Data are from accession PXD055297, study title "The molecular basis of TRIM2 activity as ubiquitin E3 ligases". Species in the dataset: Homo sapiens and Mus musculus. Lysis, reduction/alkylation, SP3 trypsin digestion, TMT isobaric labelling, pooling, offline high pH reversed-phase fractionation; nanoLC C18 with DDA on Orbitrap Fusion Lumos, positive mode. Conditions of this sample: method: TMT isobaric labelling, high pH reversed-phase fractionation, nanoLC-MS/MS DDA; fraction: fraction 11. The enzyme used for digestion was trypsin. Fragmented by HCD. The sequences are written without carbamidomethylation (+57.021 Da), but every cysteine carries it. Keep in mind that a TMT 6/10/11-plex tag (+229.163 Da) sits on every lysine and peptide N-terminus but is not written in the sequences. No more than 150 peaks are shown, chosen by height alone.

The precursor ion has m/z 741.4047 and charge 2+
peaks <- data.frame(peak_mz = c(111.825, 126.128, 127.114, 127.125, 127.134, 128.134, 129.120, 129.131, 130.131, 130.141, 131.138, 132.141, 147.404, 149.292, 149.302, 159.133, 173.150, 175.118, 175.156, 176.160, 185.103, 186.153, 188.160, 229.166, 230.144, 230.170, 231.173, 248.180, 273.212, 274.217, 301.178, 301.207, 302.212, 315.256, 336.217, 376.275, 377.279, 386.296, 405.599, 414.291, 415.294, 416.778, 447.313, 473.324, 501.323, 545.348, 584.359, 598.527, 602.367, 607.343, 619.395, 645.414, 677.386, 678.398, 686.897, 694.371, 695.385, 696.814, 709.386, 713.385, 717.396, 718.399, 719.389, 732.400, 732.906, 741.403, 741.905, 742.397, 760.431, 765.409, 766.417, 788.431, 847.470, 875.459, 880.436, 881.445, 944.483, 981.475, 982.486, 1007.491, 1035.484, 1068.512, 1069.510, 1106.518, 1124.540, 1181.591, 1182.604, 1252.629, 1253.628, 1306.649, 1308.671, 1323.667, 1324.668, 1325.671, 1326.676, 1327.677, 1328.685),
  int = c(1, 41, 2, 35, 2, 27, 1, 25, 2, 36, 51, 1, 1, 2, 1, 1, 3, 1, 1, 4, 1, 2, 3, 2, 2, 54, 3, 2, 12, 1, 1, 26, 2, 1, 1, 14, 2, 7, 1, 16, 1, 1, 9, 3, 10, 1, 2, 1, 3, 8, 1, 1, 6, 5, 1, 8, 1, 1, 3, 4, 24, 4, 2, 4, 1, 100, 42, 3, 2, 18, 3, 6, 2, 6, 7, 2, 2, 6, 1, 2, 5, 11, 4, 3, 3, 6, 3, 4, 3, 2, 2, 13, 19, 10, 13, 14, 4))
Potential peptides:
1. ALSTDASCAK | 99%
PTMs: only the fixed ones; Formula: C56[13C]8H110N14[15N]2O21S; Monoisotopic mass: 1480.7961 Da; Bond coverage: 9 of 9; Species: Mus musculus; Neutral mass: 1480.795 Da; Order not fixed by the main ion series: none
Identified fragments:
126.128: reporter ion
127.125: reporter ion
127.134: reporter ion
128.134: reporter ion
129.131: reporter ion
130.131: reporter ion
130.141: reporter ion
131.138: reporter ion
132.141: reporter ion isotope
230.170: cleaved tag
231.173: cleaved tag isotope
273.212: a1+
274.217: a1+ isotope
301.207: b1+
302.212: b1+ isotope
376.275: y1+
377.279: y1+ isotope
386.296: a2+
414.291: b2+
415.294: b2+ isotope
447.313: y2+
473.324: a3+
501.323: b3+
584.359: b4-H2O+
602.367: b4+
607.343: y3+
694.371: y4+
717.396: b5+
718.399: b5+ isotope
732.400: parent-H2O++
732.906: parent-H2O++ isotope
741.403: parent++
741.905: parent++ isotope
765.409: y5+
766.417: y5+ isotope
788.431: b6+
847.470: a7+
875.459: b7+
880.436: y6+
881.445: y6+ isotope
981.475: y7+
982.486: y7+ isotope
1007.491: a8+
1035.484: b8+
1068.512: y8+
1069.510: y8+ isotope
1106.518: b9+
1181.591: y9+
1182.604: y9+ isotope